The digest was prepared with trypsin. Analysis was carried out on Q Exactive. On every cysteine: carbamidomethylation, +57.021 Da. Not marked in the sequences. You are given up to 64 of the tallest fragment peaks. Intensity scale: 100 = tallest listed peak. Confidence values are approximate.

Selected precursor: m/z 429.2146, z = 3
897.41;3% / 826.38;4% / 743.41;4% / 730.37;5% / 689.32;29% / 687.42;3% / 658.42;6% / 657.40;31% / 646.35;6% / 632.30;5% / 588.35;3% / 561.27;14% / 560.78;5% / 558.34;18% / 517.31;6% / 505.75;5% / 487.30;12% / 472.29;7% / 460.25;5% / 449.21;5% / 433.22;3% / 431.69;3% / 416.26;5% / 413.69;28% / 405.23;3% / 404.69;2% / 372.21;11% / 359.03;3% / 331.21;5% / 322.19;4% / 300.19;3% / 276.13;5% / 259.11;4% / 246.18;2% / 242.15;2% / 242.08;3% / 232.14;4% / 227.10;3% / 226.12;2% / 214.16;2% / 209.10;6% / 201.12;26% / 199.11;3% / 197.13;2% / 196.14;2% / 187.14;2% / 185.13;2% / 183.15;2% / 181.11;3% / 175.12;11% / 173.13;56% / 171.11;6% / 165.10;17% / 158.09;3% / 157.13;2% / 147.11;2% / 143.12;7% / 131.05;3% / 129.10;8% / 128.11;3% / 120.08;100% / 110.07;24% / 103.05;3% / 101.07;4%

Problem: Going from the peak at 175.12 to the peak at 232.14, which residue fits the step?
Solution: A residue mass of 57.02, that of glycine (G), matches the observed gap of 57.02.

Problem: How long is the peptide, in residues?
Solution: It has 12 residues.

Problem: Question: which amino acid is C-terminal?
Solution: R = arginine.

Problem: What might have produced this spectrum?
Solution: FQLAHGGDEVGR
Confidence in the match: confident
Other contenders: n/a

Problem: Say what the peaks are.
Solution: 175.12 = y1, 232.14 = y2, 331.21 = y3, 632.30 = y6, 689.32 = y7, 897.41 = y9, 449.21 = y9^2+, 505.75 = y10^2+, 276.13 = b2, 460.25 = b4, 826.38 = b8, 413.69 = b8^2+, 158.09 = y1-NH3, 560.78 = y11-H2O^2+, 561.27 = y11-NH3^2+, 259.11 = b2-NH3, 404.69 = b8-H2O^2+, 157.13 = internal-LA-CO, 181.11 = internal-AH-CO, 185.13 = internal-LA, 209.10 = internal-AH, 214.16 = internal-QL-CO, 242.15 = internal-QL, 322.19 = internal-LAH, 101.07 = immonium Q, 110.07 = immonium H, 120.08 = immonium F
Likely co-fragmented peptide: TVVAAGLAR, 2+, precursor 429.26. Ions: 201.12 = b2, 300.19 = b3, 416.26 = y4, 487.30 = y5, 558.34 = y6, 657.40 = y7